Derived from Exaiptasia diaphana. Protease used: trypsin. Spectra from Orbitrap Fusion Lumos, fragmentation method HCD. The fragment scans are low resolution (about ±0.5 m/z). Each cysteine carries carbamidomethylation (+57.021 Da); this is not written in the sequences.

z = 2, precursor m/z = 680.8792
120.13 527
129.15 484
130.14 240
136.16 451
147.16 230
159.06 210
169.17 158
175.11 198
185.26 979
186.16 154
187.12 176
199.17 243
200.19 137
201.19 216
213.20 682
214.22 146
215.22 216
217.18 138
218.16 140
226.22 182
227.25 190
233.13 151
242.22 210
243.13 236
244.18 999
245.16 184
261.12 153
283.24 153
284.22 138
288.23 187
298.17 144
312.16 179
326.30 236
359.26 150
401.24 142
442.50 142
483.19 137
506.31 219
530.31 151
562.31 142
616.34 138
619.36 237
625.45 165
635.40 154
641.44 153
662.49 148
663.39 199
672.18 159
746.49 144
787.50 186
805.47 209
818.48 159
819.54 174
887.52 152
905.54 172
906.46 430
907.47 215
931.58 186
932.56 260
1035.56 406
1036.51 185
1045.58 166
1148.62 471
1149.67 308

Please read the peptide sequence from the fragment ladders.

Precursor (2+) at m/z 680.8792: neutral mass 1359.744 Da.

y series, read from the C-terminus, starting from water plus a proton (19.018):
y1 147.16: +128.14 = K/Q
y2 244.18: +97.02 = P
y3 359.26: +115.08 = D
y4 506.31: +147.05 = F
y5 619.36: +113.05 = L/I
y6 805.47: +186.11 = W
y7 906.46: +100.99 = T
y8 1035.56: +129.10 = E
y9 1148.62: +113.06 = L/I
The gap from the last y ion to the whole peptide (MH+) is 212.13, which corresponds to a gap that could be D + P, or L/I + V

b series, read from the N-terminus, beginning at a proton (1.007):
b2 213.20: +212.19 = a gap that could be D + P, or L/I + V
b3 326.30: +113.10 = L/I

That gives [212.19 Da]LETWLFDP(K/Q); these steps do not settle the rest. Mass does not tell L from I, so L stands for either.

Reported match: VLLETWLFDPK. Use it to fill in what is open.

The gap of 212.19 is VL, calculated 212.152.
The whole peptide comes to 1359.744 Da, against 1359.744 measured.

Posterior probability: 99%
Peak annotations:
| m/z | ion |
|---|---|
| 147.16 | y1+ |
| 244.18 | y2+ |
| 359.26 | y3+ |
| 506.31 | y4+ |
| 619.36 | y5+ |
| 805.47 | y6+ |
| 906.46 | y7+ |
| 1035.56 | y8+ |
| 1148.62 | y9+ |
| 213.20 | b2+ |
| 326.30 | b3+ |
| 129.15 | y1-H2O+ |
| 226.22 | y2-H2O+ |
| 787.50 | y6-H2O+ |
| 185.26 | a2+ |
| 672.18 | precursor-H2O++ |
| 120.13 | imm(F) |
| 159.06 | imm(W) |
| 907.47 | y7+ isotope |
| 1036.51 | y8+ isotope |
| 1149.67 | y9+ isotope |